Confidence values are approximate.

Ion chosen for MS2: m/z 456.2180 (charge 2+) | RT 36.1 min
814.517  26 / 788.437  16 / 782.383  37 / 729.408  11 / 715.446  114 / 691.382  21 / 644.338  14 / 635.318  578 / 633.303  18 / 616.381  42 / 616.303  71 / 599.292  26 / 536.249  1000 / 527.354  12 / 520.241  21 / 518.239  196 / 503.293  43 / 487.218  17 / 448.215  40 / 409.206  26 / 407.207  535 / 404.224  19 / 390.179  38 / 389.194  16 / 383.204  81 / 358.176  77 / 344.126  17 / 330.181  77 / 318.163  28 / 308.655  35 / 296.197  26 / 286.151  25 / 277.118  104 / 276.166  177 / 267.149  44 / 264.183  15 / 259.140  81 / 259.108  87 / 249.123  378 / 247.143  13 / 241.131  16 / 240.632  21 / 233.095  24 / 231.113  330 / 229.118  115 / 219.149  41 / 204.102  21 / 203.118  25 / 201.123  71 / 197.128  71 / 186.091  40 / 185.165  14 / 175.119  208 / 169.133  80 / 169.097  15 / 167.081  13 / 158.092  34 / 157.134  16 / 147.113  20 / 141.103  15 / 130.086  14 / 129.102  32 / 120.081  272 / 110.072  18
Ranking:
- Q[Deamidated]FVEMTR: 99%
PTMs: deamidation on Q1; Molecular formula: C39H62N10O13S; Calculated monoisotopic mass: 910.4219 Da; Organism: Homo sapiens; Neutral mass: 910.421 Da
Peak labels:
814.517  26 none / 788.437  16 none / 782.383  37 y(6) / 729.408  11 none / 715.446  114 none / 691.382  21 none / 644.338  14 none / 635.318  578 y(5) / 633.303  18 none / 616.381  42 none / 616.303  71 none / 599.292  26 none / 536.249  1000 y(4) / 527.354  12 none / 520.241  21 none / 518.239  196 y(4)-H2O / 503.293  43 none / 487.218  17 b(4)-H2O / 448.215  40 none / 409.206  26 none / 407.207  535 y(3) / 404.224  19 none / 390.179  38 y(3)-NH3 / 389.194  16 y(3)-H2O / 383.204  81 none / 358.176  77 b(3)-H2O / 344.126  17 none / 330.181  77 none / 318.163  28 y(5)^2+ / 308.655  35 none / 296.197  26 none / 286.151  25 none / 277.118  104 b(2) / 276.166  177 y(2) / 267.149  44 none / 264.183  15 none / 259.140  81 y(2)-NH3 / 259.108  87 b(2)-H2O / 249.123  378 a(2) / 247.143  13 FV internal / 241.131  16 none / 240.632  21 none / 233.095  24 MT internal / 231.113  330 none / 229.118  115 VE internal / 219.149  41 FV-CO internal / 204.102  21 none / 203.118  25 none / 201.123  71 VE-CO internal / 197.128  71 none / 186.091  40 none / 185.165  14 none / 175.119  208 y(1) / 169.133  80 none / 169.097  15 none / 167.081  13 none / 158.092  34 y(1)-NH3 / 157.134  16 none / 147.113  20 none / 141.103  15 none / 130.086  14 none / 129.102  32 none / 120.081  272 F immonium / 110.072  18 none

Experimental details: Derived from Homo sapiens. Cleaved with trypsin. The peptide ions were fragmented by HCD.